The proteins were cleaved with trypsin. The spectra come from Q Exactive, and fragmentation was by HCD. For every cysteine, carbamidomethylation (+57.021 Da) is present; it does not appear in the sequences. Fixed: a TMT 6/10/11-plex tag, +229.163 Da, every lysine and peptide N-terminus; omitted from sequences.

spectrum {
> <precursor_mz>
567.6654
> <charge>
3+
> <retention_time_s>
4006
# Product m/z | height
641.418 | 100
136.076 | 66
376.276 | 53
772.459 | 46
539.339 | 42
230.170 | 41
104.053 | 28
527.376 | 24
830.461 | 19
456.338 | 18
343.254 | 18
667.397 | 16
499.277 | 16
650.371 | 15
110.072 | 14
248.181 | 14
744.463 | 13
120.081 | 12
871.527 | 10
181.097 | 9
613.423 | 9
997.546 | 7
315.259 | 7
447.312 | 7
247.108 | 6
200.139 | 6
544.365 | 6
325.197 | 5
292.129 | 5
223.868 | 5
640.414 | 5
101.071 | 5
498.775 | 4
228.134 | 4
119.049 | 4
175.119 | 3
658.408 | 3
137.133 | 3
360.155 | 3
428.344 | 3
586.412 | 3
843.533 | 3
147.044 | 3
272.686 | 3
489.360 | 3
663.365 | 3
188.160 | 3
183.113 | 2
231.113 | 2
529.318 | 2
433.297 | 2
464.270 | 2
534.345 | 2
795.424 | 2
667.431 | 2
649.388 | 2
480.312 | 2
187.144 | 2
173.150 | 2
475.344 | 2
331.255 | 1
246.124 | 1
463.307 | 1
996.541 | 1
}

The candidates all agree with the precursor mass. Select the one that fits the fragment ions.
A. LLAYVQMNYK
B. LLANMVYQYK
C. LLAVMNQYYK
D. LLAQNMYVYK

LLANMVYQYK (B).

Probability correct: 0.99
Interpreted peaks:
- 101.071: imm Q
- 104.053: imm M
- 136.076: imm Y
- 230.170: whole tag
- 292.129: int YQ
- 315.259: a1
- 343.254: b1
- 376.276: y1
- 428.344: a2
- 456.338: b2
- 527.376: b3
- 539.339: y2
- 613.423: a4
- 641.418: b4
- 649.388: y3-18
- 650.371: y3-17
- 667.397: y3
- 744.463: a5
- 772.459: b5
- 830.461: y4
- 843.533: a6
- 871.527: b6